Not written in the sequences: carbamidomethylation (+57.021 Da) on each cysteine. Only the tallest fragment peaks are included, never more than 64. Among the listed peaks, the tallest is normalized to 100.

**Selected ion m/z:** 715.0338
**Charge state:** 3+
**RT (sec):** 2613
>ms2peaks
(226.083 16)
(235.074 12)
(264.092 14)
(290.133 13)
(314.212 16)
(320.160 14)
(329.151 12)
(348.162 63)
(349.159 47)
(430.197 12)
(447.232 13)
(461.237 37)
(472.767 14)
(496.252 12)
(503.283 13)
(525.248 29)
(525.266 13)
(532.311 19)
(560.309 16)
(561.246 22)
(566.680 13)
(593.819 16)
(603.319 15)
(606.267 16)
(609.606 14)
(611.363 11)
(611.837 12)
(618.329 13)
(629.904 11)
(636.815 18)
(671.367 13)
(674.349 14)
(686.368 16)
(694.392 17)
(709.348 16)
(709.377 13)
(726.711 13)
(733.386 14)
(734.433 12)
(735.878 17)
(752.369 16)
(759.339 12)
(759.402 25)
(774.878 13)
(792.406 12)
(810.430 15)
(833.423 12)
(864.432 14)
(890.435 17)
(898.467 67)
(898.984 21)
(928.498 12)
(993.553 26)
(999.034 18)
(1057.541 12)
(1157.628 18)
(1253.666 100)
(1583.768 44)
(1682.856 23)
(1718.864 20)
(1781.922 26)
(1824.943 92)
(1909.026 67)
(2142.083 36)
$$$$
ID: M(+15.99)SILVNSEPVDALSM(+15.99)LVHR - 90%
Modified residues: oxidation on M1 and oxidation on M15; Chemical formula: C91H155N25O30S2; Cleavages seen: 8 of 18; Protein: Elongation factor 4 (lepA, B8H2Z7); Position in protein: 488-506; Species: Caulobacter vibrioides
Assignments: b2 = 235.074, a3 = 320.160, b3 = 348.162, b4 = 461.237, b5 = 560.309, y11-H2O++ = 618.329, y5 = 671.367, b6 = 674.349, precursor-NH3+++ = 709.348, y14++ = 792.406, y15-NH3++ = 833.423, b8 = 890.435, y16++ = 898.467, y9 = 1057.541, y11 = 1253.666, y14 = 1583.768, y15 = 1682.856, y17 = 1909.026

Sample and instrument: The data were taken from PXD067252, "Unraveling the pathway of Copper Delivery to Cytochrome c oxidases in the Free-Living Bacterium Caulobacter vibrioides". The biological material was derived from Caulobacter vibrioides NA1000. Conditions of this sample: strain: NA1000; material: whole cells. Protein digestion was performed with trypsin. These spectra were measured on timsTOF Pro.